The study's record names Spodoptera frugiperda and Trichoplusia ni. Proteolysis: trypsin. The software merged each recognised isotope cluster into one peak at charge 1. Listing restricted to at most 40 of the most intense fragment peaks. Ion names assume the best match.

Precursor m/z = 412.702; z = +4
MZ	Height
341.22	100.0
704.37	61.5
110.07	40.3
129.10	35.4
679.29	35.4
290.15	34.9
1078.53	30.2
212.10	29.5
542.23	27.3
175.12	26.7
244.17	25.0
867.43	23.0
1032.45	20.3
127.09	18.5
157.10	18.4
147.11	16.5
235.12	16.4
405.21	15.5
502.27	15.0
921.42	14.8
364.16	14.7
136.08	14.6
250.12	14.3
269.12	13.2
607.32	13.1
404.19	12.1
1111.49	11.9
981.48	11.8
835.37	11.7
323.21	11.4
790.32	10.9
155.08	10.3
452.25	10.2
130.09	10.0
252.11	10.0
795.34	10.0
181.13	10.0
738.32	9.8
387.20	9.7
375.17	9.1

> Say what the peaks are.
175.12 -> y1; 290.15 -> y2; 542.23 -> y4; 679.29 -> y5; 921.42 -> y7; 405.21 -> b3; 502.27 -> b4; 790.32 -> y6-H2O; 1032.45 -> y8-NH3; 387.20 -> b3-H2O; 110.07 -> immonium H

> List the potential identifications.
* KFEPPQIEHHDDR, probability 99%

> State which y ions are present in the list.
y1, y2, y4, y5 and y7.

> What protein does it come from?
SFRICE_015359 (LOC118276274, A0A2H1V4Y9, Spodoptera frugiperda), residues 44 to 56.